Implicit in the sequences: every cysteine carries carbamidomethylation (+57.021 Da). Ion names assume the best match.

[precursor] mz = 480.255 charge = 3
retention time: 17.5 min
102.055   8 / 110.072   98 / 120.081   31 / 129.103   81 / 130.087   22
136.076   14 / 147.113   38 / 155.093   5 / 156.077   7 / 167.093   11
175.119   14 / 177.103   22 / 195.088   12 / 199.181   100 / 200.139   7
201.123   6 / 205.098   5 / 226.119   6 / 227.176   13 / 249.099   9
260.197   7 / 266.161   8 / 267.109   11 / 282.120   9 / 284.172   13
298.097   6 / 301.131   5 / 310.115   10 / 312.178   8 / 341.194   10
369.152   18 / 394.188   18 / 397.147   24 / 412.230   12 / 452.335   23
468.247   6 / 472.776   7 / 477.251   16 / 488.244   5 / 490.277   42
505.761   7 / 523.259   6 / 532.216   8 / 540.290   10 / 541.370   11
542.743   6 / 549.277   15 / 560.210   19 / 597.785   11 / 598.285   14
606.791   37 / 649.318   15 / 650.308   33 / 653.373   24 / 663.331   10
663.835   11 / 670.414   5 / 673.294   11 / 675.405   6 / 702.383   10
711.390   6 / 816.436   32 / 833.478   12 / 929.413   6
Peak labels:
y1 +K: 147.113
y2 +H: 284.172
y3 +G: 341.194
y4 +A: 412.230
y5 +Q: 540.290
y6 +I: 653.373
y7 +Y: 816.436
y8++ +H: 477.251
y9++ +G: 505.761
y10++ +S: 549.277
y11++ +D: 606.791
y12++ +I: 663.331
b2 +LI: 227.176
y1-H2O: 129.103
y1-NH3: 130.087
y2-H2O: 266.161
y5-NH3: 523.259
y11-H2O++: 597.785
b5-H2O: 468.247
a2: 199.181
internal GH-CO: 167.093
internal GH: 195.088
internal SGH: 282.120
internal HY: 301.131
internal DSGH: 397.147
Imm-H: 110.072
Imm-Y: 136.076
y11-H2O++ M+1: 598.285
y12++ M+1: 663.835
Call: LIDSGHYIQAGHK (very high, 99%)
Chemical formula: C64H99N19O19 | Measured neutral mass: 1437.743 Da

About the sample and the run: The analysed material came from Actinia fragacea. Proteome survey of the sea anemone Actinia fragacea, comparing the venomous nematocyst extract with four tissues (acrorhagi, tentacles, mesenteric filaments, column) and mucus secretion. Nematocysts were isolated from pooled tentacles of specimen batches, and tissues and mucus were dissected from three specimens, to catalogue toxins, antimicrobial peptides and other bioactive proteins. The sample was digested using trypsin. Fragment spectra were generated by HCD and measured on Q Exactive HF.